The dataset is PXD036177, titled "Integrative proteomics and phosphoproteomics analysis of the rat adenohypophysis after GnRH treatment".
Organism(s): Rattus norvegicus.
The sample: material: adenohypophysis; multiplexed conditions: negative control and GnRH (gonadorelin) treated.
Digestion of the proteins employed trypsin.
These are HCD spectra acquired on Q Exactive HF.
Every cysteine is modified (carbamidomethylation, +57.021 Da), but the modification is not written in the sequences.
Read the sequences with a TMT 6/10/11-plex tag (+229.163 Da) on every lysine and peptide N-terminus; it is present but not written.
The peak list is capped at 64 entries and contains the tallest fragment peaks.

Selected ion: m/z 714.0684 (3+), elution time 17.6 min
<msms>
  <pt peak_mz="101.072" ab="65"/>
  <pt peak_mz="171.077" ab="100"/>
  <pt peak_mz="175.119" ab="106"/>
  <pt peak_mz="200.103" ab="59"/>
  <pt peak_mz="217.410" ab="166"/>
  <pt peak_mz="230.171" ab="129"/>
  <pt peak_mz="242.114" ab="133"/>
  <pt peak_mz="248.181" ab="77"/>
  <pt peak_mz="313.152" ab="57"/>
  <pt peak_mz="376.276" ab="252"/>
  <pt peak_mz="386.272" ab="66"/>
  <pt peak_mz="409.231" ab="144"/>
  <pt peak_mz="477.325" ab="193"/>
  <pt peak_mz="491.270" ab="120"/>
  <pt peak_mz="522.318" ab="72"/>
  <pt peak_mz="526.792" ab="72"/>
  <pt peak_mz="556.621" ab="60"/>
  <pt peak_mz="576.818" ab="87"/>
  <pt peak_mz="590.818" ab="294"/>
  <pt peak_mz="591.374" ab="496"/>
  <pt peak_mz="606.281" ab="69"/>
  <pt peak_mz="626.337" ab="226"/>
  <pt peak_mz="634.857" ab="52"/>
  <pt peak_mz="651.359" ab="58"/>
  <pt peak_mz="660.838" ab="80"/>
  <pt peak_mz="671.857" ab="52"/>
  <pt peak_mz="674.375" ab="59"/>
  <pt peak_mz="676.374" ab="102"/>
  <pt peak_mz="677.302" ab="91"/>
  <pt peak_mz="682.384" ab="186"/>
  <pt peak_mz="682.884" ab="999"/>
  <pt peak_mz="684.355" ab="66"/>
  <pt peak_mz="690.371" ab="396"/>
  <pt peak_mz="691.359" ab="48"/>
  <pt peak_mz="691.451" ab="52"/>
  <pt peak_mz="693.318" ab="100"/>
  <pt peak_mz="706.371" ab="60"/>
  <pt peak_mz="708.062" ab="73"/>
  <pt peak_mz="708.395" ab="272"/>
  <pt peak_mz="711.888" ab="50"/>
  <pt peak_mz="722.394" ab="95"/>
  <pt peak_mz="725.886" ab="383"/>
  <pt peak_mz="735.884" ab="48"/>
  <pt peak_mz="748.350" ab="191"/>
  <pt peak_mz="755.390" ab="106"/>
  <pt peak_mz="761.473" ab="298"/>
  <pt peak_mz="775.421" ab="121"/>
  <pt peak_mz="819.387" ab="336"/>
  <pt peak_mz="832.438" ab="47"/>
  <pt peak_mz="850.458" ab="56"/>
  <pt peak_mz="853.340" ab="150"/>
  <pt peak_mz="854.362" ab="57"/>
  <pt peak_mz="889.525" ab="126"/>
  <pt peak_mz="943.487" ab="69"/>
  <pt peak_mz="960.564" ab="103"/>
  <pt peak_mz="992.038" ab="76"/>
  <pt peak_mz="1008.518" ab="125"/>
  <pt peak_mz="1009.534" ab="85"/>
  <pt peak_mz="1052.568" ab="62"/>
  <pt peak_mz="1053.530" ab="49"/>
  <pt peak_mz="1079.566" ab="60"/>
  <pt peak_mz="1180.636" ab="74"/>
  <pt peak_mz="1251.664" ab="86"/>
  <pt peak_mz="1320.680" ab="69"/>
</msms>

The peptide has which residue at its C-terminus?
Lysine, K.

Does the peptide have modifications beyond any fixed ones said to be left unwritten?
Nope.

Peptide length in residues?
17 amino acid residues.

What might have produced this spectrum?
RPGGPTGEAQAQAVNTK
Assignment confidence: 0.99
Other contenders: none

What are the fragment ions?
101.072: immonium Q
200.103: internal AQ
230.171: whole tag
313.152: internal GGPT
376.276: y1
386.272: b1
477.325: y2
491.270: b8++
526.792: b9++
590.818: b10++
591.374: y3
626.337: b11++
690.371: b12++
708.062: precursor-H2O+++
708.395: precursor-NH3+++
725.886: b13++
761.473: y5
775.421: b14++
832.438: b15++
889.525: y6
960.564: y7
1052.568: b9
1180.636: b10
1251.664: b11